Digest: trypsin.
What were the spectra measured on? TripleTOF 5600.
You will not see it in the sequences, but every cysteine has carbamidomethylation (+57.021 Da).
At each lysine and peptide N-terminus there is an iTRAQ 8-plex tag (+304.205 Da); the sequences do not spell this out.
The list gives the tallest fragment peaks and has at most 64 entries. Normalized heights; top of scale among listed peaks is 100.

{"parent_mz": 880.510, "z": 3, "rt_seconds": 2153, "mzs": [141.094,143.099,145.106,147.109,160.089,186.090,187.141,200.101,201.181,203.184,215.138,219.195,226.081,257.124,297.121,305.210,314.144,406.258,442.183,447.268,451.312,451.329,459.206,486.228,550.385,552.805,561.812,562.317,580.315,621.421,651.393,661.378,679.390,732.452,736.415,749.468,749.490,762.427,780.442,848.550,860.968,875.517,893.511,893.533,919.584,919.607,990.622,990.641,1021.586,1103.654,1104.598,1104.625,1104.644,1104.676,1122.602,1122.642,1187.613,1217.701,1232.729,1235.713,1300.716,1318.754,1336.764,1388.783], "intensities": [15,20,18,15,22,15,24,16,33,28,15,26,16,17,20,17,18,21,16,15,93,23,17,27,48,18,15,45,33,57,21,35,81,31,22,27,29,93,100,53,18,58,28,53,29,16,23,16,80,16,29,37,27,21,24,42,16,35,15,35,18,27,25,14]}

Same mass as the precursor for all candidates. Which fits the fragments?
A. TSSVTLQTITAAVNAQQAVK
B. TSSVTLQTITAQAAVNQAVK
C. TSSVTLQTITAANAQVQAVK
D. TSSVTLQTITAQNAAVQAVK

Choose D, TSSVTLQTITAQNAAVQAVK. Matches (b and y ions) = 14 for A, 15 for B, 15 for C and 18 for D.

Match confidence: 99%
Fragment assignments:
  451.312 y_1
  550.385 y_2
  621.421 y_3
  749.490 y_4
  848.550 y_5
  919.584 y_6
  990.622 y_7
  1104.676 y_8
  1232.729 y_9
  406.258 b_1
  580.315 b_3
  679.390 b_4
  780.442 b_5
  893.533 b_6
  1021.586 b_7
  1122.642 b_8
  1235.713 b_9
  1336.764 b_10
  732.452 y_4-NH3
  562.317 b_3-H2O
  661.378 b_4-H2O
  762.427 b_5-H2O
  875.517 b_6-H2O
  1104.625 b_8-H2O
  1217.701 b_9-H2O
  1318.754 b_10-H2O
  651.393 a_4
  200.101 internal-AQ
  215.138 internal-TL
  257.124 internal-NAA
  314.144 internal-AQN
  305.210 tag ion